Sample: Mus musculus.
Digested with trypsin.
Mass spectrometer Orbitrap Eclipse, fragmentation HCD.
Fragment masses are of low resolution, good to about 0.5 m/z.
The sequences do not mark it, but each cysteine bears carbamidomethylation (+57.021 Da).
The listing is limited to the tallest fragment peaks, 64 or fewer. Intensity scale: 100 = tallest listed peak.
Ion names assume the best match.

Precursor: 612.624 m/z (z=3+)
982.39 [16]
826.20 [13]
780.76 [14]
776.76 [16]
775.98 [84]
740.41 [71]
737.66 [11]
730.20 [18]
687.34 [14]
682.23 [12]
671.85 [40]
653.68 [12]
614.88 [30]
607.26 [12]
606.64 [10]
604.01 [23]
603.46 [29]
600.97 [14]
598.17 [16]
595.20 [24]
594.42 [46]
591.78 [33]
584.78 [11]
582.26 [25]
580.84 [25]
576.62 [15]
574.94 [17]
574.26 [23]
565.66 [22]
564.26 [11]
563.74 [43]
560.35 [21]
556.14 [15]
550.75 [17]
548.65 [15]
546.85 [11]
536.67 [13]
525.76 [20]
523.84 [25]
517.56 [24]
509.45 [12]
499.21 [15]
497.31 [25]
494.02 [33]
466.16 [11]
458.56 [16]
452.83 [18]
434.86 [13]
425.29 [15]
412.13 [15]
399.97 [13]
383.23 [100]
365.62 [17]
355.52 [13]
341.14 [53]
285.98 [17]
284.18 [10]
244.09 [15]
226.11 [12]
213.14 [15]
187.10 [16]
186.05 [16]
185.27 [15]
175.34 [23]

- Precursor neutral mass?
  With 1.00728 as the proton mass, (m/z − 1.00728) × 3 = 1834.850 Da.

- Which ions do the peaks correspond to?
  574.26 (y5) | 458.56 (y8(2+) +ADR) | 591.78 (y10(2+) +HE) | 671.85 (y11(2+) +C) | 740.41 (y12(2+) +H) | 775.98 (y13(2+) +A) | 285.98 (b3 +DAV) | 341.14 (y3-H2O) | 494.02 (b5 or y12(3+)) | 730.20 (y6 or b13-H2O(2+)) | 606.64 (parent-H2O(3+))

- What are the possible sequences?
  DAVAHCHEADRNTALR
Posterior probability: 0.99
Also possible: none close

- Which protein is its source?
  E3 SUMO-protein ligase RanBP2 (Ranbp2, Q9ERU9), residues 183 to 198.

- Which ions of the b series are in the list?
  b3.

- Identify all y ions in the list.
  y5, y8, y10, y11, y12 and y13.

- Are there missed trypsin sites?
  1: after R11.